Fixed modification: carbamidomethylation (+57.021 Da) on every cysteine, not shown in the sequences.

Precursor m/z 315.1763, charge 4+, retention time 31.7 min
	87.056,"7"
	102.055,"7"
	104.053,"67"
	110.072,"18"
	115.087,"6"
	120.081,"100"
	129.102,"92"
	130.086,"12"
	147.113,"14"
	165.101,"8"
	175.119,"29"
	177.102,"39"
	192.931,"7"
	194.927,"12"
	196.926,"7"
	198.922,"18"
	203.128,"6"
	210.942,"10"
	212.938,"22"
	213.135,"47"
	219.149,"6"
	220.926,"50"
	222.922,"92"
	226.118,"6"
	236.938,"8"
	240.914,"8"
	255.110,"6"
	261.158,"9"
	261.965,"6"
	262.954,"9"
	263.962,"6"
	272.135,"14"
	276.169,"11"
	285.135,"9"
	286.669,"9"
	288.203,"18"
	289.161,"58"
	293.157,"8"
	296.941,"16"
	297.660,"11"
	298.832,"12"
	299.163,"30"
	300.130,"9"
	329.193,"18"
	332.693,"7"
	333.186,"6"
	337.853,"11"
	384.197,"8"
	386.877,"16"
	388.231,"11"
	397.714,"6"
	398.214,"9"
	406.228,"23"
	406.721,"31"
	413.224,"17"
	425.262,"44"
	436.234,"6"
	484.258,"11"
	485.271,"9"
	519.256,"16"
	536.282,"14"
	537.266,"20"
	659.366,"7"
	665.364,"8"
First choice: VFHKFPNVNR
Est. probability: 99%
PTMs: none; Molecular formula: C59H88N18O13; Precursor mass error: -1.4 ppm; Matched intensity: 23%; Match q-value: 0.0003; Measured neutral mass: 1256.676 Da; Stretches of unproven order: H3-F5, P6-N7
Matched peaks: imm(N) = 87.056, imm(H) = 110.072, imm(F) = 120.081, y1 = 175.119, a2 = 219.149, y2-NH3 = 272.135, y2 = 289.161, y8^3+ = 337.853, y9^3+ = 386.877, y3 = 388.231, b8^2+ = 485.271, b5 = 659.366

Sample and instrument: Taxon: Homo sapiens. Experimental condition: strain: HEK293T; material: cells; genotype: FLAG-KAP1 overexpression. Proteolysis: trypsin. Recorded with HCD fragmentation (instrument: Q Exactive).